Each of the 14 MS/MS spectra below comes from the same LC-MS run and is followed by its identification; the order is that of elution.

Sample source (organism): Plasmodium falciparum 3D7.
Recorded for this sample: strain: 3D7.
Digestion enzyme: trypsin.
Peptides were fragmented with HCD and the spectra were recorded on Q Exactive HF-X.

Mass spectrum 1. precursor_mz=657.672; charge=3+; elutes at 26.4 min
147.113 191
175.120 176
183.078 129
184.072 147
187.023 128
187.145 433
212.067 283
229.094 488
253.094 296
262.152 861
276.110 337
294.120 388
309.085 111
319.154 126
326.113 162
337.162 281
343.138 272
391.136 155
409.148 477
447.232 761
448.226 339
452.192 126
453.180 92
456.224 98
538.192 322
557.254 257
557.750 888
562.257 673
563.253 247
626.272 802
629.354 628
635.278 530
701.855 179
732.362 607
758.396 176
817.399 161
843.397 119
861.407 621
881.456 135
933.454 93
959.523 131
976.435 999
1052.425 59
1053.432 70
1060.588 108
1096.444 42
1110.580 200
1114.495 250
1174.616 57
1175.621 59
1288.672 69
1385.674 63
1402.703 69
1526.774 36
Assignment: NNNIINNNTNNTNQIKK
Estimated probability: 99%
Molecular formula: C79H135N29O30
From protein: Eukaryotic translation initiation factor 2A (PF3D7_1438000, Q8IL87)
Precursor neutral mass: 1969.994 Da
Peaks accounted for: 147.113 is y(1), 212.067 is b(2)-17, 229.094 is b(2), 326.113 is b(3)-17, 343.138 is b(3), 456.224 is b(4), 701.855 is y(12)^2+, 758.396 is y(13)^2+, 959.523 is y(8), 1060.588 is y(9), 1174.616 is y(10), 1175.621 is y(10) M+1, 1288.672 is y(11), 1385.674 is y(12)-17, 1402.703 is y(12)

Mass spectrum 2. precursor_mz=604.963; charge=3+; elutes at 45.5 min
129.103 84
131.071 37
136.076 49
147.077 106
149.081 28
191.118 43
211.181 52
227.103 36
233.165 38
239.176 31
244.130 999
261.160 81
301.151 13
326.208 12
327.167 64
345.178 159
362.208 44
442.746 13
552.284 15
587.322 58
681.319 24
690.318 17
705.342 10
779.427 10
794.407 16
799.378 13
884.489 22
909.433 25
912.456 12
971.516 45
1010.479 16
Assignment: FADNKNITDIENYQK
Estimated probability: 90%
Molecular formula: C79H121N21O28
From protein: Elongation factor Tu, putative (PF3D7_0931000, Q8I2K5)
Precursor neutral mass: 1811.867 Da
Peaks accounted for: 129.103 is y(1)-18, 136.076 is imm Y, 191.118 is a(2), 552.284 is y(4), 681.319 is y(5), 690.318 is b(6), 794.407 is y(6), 909.433 is y(7), 1010.479 is y(8)

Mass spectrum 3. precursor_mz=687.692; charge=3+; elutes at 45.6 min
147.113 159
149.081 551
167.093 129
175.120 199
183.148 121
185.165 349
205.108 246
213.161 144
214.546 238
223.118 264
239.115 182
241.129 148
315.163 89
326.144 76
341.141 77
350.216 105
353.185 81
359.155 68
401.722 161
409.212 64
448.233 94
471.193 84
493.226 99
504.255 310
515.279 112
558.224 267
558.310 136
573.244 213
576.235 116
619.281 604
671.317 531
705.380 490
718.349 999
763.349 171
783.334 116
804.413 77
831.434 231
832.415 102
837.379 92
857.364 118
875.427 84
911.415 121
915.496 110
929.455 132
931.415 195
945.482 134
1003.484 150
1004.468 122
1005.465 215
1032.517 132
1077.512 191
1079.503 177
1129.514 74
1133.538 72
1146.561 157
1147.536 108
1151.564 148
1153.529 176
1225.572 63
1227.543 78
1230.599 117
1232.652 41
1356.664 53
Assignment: LVHAHFPINSNIVDNNTR
Estimated probability: 99%
Molecular formula: C90H141N29O27
From protein: 60S ribosomal protein L6, putative (PF3D7_1323100, Q8IE85)
Precursor neutral mass: 2060.054 Da
Peaks accounted for: 175.120 is y(1), 185.165 is a(2), 213.161 is b(2), 350.216 is b(3), 401.722 is b(7)^2+, 504.255 is y(4), 515.279 is b(9)^2+, 558.310 is b(5), 619.281 is y(5), 705.380 is b(6), 718.349 is y(6), 831.434 is y(7), 945.482 is y(8), 1032.517 is y(9), 1129.514 is y(10)-17, 1146.561 is y(10), 1356.664 is y(12)

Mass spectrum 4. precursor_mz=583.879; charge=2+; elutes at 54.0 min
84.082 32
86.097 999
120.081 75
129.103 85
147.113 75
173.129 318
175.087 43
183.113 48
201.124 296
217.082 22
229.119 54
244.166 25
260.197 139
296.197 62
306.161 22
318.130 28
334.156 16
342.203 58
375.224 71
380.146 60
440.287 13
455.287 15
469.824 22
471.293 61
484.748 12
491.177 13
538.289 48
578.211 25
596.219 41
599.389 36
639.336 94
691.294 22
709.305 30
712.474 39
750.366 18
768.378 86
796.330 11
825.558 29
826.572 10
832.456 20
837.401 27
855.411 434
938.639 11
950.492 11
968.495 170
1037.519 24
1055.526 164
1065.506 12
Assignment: IDILIKPNLK
Estimated probability: 99%
Molecular formula: C55H99N13O14
From protein: RNA-binding protein, putative (PF3D7_1110400, Q8IIQ7)
Precursor neutral mass: 1165.743 Da
Peaks accounted for: 84.082 is imm K-17, 86.097 is imm L/I, 129.103 is y(1)-18, 147.113 is y(1), 201.124 is a(2), 229.119 is b(2), 260.197 is y(2), 342.203 is b(3), 455.287 is b(4), 469.824 is y(8)^2+, 471.293 is y(4), 599.389 is y(5), 712.474 is y(6), 825.558 is y(7), 938.639 is y(8)
Further peaks fit a co-eluting peptide: LSISETYDLK, charge 2, m/z 584.81; its peaks: 375.224 is y(3), 538.289 is y(4), 639.336 is y(5), 768.378 is y(6), 855.411 is y(7), 968.495 is y(8), 1055.526 is y(9)

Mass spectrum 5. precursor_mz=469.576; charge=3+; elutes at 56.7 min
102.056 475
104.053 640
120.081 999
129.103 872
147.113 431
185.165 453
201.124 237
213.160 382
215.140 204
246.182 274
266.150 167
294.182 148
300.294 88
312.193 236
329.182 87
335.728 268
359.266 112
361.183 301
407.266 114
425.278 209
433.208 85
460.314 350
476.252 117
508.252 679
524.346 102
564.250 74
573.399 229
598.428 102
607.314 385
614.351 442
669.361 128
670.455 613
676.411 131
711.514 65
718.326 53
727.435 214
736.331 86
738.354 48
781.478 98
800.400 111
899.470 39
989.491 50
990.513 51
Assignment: KYLYTMVFADR
Estimated probability: 90%
Molecular formula: C66H99N15O17S
From protein: 60S ribosomal protein L38 (PF3D7_1130100, Q8II62)
Precursor neutral mass: 1405.706 Da
Peaks accounted for: 104.053 is imm M, 120.081 is imm F, 361.183 is y(3), 433.208 is int(VFAD), 508.252 is y(4), 607.314 is y(5), 669.361 is b(5), 738.354 is y(6), 800.400 is b(6), 899.470 is b(7)
Further peaks fit a co-eluting peptide: AKEFMEPLTLVK, charge 3, m/z 469.26; its peaks: 147.113 is y(1), 246.182 is y(2), 329.182 is b(3), 359.266 is y(3), 460.314 is y(4), 476.252 is b(4), 573.399 is y(5), 670.455 is y(6), 736.331 is b(6)

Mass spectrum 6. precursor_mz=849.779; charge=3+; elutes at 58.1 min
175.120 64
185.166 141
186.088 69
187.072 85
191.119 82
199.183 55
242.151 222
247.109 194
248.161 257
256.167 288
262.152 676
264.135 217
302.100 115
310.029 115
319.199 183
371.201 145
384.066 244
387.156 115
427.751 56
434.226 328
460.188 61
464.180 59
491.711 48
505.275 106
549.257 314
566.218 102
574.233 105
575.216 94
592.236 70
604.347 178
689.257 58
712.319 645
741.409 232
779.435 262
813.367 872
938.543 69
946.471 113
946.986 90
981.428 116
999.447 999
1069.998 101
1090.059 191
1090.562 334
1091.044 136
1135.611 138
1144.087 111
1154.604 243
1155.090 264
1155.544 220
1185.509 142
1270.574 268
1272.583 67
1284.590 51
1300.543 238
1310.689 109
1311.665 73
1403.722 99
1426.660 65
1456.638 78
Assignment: VGVISSIDKNMGTYDIIHVKDSR
Estimated probability: 90%
Molecular formula: C110H183N31O36S
From protein: 40S ribosomal protein S4 (PF3D7_1105400, Q8IIU8)
Precursor neutral mass: 2546.315 Da
Peaks accounted for: 175.120 is y(1), 256.167 is b(3), 262.152 is y(2), 371.201 is y(6)^2+, 427.751 is y(7)^2+, 505.275 is y(4), 604.347 is y(5), 741.409 is y(6), 946.471 is y(16)^2+, 1090.059 is y(19)^2+, 1090.562 is y(19)^2+ M+1, 1403.722 is y(12)

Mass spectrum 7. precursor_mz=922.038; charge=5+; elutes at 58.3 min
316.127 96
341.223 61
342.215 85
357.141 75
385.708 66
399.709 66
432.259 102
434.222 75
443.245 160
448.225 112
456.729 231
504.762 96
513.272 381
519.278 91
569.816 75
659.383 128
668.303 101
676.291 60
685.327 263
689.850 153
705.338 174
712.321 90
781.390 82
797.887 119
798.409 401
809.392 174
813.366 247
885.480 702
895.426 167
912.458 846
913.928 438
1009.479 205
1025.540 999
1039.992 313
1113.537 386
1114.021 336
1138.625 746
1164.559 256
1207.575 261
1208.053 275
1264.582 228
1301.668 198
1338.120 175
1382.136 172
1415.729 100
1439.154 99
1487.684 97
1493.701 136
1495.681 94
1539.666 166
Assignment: KNVDNNLNLLYNNSNNSFNSTFNQNQTDHENLPEQVREK
Estimated probability: 99%
Molecular formula: C193H297N61O71
From protein: Rhoptry protein (PF3D7_1229300, Q8I5C6)
Precursor neutral mass: 4605.154 Da
Peaks accounted for: 316.127 is int(NNS), 342.215 is b(3), 385.708 is y(6)-18^2+, 399.709 is b(7)^2+, 432.259 is y(3), 443.245 is y(7)^2+, 448.225 is b(8)-17^2+, 456.729 is b(8)^2+, 504.762 is b(9)-17^2+, 513.272 is b(9)^2+, 569.816 is b(10)^2+, 659.383 is y(5), 668.303 is b(6)-17, 685.327 is b(6), 689.850 is y(11)^2+, 781.390 is b(7)-17, 797.887 is y(13)^2+, 798.409 is b(7), 885.480 is y(7), 895.426 is b(8)-17, 912.458 is b(8), 913.928 is b(16)-18^2+, 1025.540 is b(9), 1039.992 is b(18)^2+, 1113.537 is y(18)^2+, 1138.625 is b(10), 1207.575 is y(20)^2+, 1264.582 is b(22)^2+, 1301.668 is b(11), 1338.120 is y(22)^2+, 1415.729 is b(12), 1495.681 is y(25)^2+

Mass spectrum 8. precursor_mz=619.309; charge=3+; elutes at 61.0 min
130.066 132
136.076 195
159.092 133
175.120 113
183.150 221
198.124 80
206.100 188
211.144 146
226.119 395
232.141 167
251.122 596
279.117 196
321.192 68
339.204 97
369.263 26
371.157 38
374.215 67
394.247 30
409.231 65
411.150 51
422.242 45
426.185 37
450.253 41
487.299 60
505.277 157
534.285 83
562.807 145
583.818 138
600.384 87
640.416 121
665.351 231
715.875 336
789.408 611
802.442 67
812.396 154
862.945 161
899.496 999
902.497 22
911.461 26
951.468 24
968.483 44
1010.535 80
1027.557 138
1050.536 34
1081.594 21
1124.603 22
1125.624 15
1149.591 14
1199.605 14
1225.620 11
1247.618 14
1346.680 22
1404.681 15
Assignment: MFFTYVVRPGEAPEGR
Estimated probability: 99%
Molecular formula: C85H126N22O23S
From protein: Glideosome associated protein with multiple membrane spans 1 (PF3D7_1323700, Q8IE80)
Precursor neutral mass: 1854.905 Da
Peaks accounted for: 136.076 is imm Y, 175.120 is y(1), 232.141 is y(2), 251.122 is a(2), 279.117 is b(2), 426.185 is b(3), 534.285 is y(10)^2+, 583.818 is y(11)^2+, 665.351 is y(12)^2+, 715.875 is y(13)^2+, 789.408 is y(14)^2+, 812.396 is y(8), 862.945 is y(15)^2+, 951.468 is y(9)-17, 1050.536 is y(10)-17

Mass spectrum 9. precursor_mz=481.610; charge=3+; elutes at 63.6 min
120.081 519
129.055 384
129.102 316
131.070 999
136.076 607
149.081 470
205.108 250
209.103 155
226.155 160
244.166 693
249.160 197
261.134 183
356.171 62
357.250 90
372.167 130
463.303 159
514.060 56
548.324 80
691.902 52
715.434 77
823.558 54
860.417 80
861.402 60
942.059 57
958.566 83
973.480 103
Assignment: IYAHFLNNILPK
Estimated probability: 90%
Molecular formula: C70H107N17O16
From protein: Dynamin-like protein, putative (PF3D7_1218500, Q8I5M3)
Precursor neutral mass: 1441.808 Da
Peaks accounted for: 120.081 is imm F, 129.102 is y(1)-18, 136.076 is imm Y, 226.155 is y(2)-18, 244.166 is y(2), 249.160 is a(2), 356.171 is int(AHF), 357.250 is y(3), 372.167 is int(YAH), 548.324 is y(9)^2+, 958.566 is y(8), 973.480 is b(8)

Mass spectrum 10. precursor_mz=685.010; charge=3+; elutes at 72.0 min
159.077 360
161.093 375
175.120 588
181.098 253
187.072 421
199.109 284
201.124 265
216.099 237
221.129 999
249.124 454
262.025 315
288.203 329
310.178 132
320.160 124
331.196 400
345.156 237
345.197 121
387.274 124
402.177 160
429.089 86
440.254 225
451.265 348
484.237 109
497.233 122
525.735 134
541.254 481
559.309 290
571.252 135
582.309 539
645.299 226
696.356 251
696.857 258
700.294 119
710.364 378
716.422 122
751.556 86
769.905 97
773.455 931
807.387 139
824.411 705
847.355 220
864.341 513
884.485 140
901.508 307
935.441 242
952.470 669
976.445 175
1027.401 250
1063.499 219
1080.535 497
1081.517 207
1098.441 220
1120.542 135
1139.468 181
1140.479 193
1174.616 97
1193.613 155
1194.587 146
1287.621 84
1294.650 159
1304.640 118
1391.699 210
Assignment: GELNTFPTLQQNQMYIR
Estimated probability: 99%
Molecular formula: C90H141N25O28S
From protein: FACT complex subunit (PF3D7_0517400, Q8I3T4)
Precursor neutral mass: 2052.008 Da
Peaks accounted for: 159.077 is a(2), 175.120 is y(1), 187.072 is b(2), 288.203 is y(2), 440.254 is int(PTLQ), 451.265 is y(3), 497.233 is b(5)-18, 582.309 is y(4), 645.299 is b(6)-17, 696.356 is y(11)^2+, 696.857 is y(11)^2+ M+1, 710.364 is y(5), 769.905 is y(12)^2+, 807.387 is y(6)-17, 824.411 is y(6), 935.441 is y(7)-17, 952.470 is y(7), 1063.499 is y(8)-17, 1080.535 is y(8), 1193.613 is y(9), 1294.650 is y(10), 1391.699 is y(11)

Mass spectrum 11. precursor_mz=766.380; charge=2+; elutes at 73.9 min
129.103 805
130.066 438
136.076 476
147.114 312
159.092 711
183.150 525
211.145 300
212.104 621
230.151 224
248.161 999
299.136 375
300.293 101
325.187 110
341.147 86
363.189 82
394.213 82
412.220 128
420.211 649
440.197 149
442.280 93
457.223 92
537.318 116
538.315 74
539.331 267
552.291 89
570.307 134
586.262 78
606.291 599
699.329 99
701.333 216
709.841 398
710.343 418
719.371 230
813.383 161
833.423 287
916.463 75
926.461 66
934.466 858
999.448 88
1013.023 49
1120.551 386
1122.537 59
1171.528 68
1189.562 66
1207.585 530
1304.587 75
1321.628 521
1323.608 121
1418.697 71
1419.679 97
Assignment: LPNSWTNLWGDTK
Estimated probability: 99%
Molecular formula: C70H102N18O21
From protein: Serine-repeat antigen protein 6 (SERA6, Q9TY96)
Precursor neutral mass: 1530.745 Da
Peaks accounted for: 129.103 is y(1)-18, 147.114 is y(1), 159.092 is imm W, 183.150 is a(2), 211.145 is b(2), 212.104 is int(PN), 230.151 is y(2)-18, 248.161 is y(2), 299.136 is int(PNS), 325.187 is b(3), 363.189 is y(3), 394.213 is b(4)-18, 412.220 is b(4), 420.211 is y(4), 586.262 is int(PNSWT), 606.291 is y(5), 701.333 is y(12)-17^2+, 709.841 is y(12)^2+, 710.343 is y(12)^2+ M+1, 719.371 is y(6), 813.383 is b(7), 833.423 is y(7), 916.463 is y(8)-18, 926.461 is b(8), 934.466 is y(8), 1120.551 is y(9), 1189.562 is y(10)-18, 1207.585 is y(10), 1304.587 is y(11)-17, 1321.628 is y(11), 1418.697 is y(12)

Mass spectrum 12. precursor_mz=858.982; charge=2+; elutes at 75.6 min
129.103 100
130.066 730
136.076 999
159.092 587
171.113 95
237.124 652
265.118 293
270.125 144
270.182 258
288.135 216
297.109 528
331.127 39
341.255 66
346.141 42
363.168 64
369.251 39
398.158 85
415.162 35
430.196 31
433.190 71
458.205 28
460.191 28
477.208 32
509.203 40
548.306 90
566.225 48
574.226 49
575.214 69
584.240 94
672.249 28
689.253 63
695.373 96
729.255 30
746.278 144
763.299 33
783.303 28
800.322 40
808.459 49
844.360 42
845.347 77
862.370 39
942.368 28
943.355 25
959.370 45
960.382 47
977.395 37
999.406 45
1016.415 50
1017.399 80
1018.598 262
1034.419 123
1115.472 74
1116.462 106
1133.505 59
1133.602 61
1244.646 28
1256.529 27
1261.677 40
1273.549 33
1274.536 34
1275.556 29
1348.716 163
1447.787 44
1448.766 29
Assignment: IGVVSQDPLLFSNSIK
Estimated probability: 99%
Molecular formula: C78H129N19O24
From protein: Multidrug resistance protein 1 (PF3D7_0523000, Q7K6A5)
Precursor neutral mass: 1715.949 Da
Peaks accounted for: 129.103 is y(1)-18, 171.113 is b(2), 270.182 is b(3), 341.255 is a(4), 369.251 is b(4), 548.306 is y(5), 695.373 is y(6), 808.459 is y(7), 1018.598 is y(9), 1244.646 is y(11)-17, 1261.677 is y(11), 1348.716 is y(12), 1447.787 is y(13)

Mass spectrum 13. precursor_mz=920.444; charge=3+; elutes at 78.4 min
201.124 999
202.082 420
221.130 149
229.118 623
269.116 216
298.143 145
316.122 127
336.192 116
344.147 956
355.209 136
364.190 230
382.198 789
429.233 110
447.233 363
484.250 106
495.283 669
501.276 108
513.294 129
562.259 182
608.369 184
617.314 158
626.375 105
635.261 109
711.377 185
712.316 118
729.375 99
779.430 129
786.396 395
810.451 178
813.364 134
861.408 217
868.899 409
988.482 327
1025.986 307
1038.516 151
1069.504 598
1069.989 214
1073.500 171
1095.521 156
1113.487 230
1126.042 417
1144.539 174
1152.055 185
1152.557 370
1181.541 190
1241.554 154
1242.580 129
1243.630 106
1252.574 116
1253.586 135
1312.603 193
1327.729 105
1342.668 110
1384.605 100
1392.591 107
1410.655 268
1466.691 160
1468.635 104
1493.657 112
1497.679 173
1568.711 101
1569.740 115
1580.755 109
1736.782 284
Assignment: DLDINNVNYEEEMEKIVVQEAHK
Estimated probability: 90%
Molecular formula: C118H187N31O43S
From protein: Rhoptry neck protein 3 (PF3D7_1252100, Q8I4R5)
Precursor neutral mass: 2758.310 Da
Peaks accounted for: 201.124 is a(2), 229.118 is b(2), 298.143 is y(5)-17^2+, 344.147 is b(3), 355.209 is y(3), 484.250 is y(4), 711.377 is y(6), 810.451 is y(7), 988.482 is y(16)^2+, 1152.055 is y(19)^2+, 1152.557 is y(19)^2+ M+1

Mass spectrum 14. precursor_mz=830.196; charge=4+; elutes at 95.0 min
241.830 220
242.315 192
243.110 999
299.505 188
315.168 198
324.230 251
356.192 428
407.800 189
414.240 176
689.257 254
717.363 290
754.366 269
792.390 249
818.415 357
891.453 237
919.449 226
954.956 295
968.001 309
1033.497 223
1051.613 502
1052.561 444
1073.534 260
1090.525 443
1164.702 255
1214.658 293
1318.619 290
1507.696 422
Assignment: NQIYTTAVPLIVAINPYKDLGNTTNEWIR
Estimated probability: 90%
Molecular formula: C151H237N39O45
From protein: Myosin-A (MyoA, Q8IDR3)
Precursor neutral mass: 3316.755 Da
Peaks accounted for: 243.110 is b(2), 324.230 is int(PLI), 356.192 is b(3), 717.363 is y(5), 792.390 is b(7), 818.415 is y(6), 891.453 is b(8), 919.449 is y(7), 1033.497 is y(8), 1052.561 is y(18)^2+, 1090.525 is y(9), 1214.658 is b(11), 1318.619 is y(11)